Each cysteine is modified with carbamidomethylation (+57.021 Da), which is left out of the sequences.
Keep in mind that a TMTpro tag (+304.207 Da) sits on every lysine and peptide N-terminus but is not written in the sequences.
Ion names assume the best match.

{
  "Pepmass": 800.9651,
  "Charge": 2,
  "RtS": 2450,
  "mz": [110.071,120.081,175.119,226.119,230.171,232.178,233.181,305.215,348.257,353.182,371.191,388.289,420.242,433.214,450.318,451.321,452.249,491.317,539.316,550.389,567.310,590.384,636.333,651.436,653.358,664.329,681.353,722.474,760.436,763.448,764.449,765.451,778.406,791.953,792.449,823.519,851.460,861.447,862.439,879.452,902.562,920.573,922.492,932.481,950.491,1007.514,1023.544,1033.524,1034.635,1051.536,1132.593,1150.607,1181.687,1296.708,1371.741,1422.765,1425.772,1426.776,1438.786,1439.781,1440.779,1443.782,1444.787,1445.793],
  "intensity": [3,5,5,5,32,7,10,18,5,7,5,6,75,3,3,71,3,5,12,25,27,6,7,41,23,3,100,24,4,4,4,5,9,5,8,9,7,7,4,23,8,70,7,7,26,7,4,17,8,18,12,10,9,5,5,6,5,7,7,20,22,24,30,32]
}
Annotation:
m/z 451.321: y1 +K
m/z 550.389: y2 +V
m/z 651.436: y3 +T
m/z 722.474: y4 +A
m/z 823.519: y5 +T
m/z 920.573: y6 +P
m/z 1181.687: y8 +FN
m/z 420.242: b1 +D
m/z 567.310: b2 +F
m/z 681.353: b3 +N
m/z 778.406: b4 +P
m/z 879.452: b5 +T
m/z 950.491: b6 +A
m/z 1051.536: b7 +T
m/z 1150.607: b8 +V
m/z 902.562: y6-18
m/z 664.329: b3-17
m/z 861.447: b5-18
m/z 932.481: b6-18
m/z 1033.524: b7-18
m/z 1132.593: b8-18
m/z 539.316: a2
m/z 653.358: a3
m/z 851.460: a5
m/z 922.492: a6
m/z 1023.544: a7
m/z 791.953: precursor-18^2
m/z 792.449: precursor-17^2
m/z 371.191: internal-PTAT
m/z 120.081: imm. F
m/z 305.215: tag ion
Best candidate: DFNPTATVK
Est. probability: 0.99
Other candidates: none found
PTMs: only the fixed ones | Chemical formula: C60[13C]14H119N13[15N]4O21 | Bond coverage: 8 of 8 | Source protein: Hexokinase-1 (HK1, P19367) | Protein's organism: Homo sapiens | Residues whose order the peaks leave open: none

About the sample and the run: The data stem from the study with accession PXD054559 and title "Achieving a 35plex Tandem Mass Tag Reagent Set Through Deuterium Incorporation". Taxon: Homo sapiens. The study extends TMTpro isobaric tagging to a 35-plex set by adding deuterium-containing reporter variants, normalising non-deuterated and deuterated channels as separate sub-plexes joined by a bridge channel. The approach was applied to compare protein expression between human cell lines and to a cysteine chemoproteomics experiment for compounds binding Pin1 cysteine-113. The protease here was trypsin. The peptide ions were fragmented by HCD.